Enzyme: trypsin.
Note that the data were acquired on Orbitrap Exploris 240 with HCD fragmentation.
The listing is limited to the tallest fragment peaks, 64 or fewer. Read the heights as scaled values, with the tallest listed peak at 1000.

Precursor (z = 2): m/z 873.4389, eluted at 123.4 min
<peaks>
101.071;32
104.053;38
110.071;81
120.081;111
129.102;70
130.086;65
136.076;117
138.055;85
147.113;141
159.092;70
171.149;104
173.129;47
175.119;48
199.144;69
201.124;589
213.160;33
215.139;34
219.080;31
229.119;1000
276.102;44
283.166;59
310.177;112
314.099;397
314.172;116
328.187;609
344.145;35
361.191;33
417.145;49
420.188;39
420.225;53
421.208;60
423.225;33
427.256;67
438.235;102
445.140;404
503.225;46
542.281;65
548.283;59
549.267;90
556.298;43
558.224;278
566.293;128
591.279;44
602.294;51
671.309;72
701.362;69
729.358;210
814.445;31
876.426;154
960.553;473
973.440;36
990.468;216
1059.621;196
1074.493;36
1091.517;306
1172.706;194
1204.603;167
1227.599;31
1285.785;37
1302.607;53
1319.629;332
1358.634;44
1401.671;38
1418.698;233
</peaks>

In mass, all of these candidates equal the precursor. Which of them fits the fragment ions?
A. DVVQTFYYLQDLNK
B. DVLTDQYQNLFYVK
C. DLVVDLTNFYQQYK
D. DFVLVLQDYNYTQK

C

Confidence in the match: firm
What each peak is:
101.071  immonium Q
120.081  immonium F
129.102  y1-H2O
130.086  y1-NH3
136.076  immonium Y
147.113  y1
171.149  internal VV-CO
199.144  internal VV
201.124  a2
213.160  internal LV
215.139  internal LT
229.119  b2
310.177  y2
314.172  internal VVD
328.187  b3
420.188  internal YQQ
420.225  y3-H2O
421.208  y3-NH3
427.256  b4
438.235  y3
542.281  b5
548.283  y4-H2O
549.267  y4-NH3
566.293  y4
729.358  y5
876.426  y6
973.440  y7-NH3
990.468  y7
1074.493  y8-NH3
1091.517  y8
1204.603  y9
1302.607  y10-NH3
1319.629  y10
1401.671  y11-NH3
1418.698  y11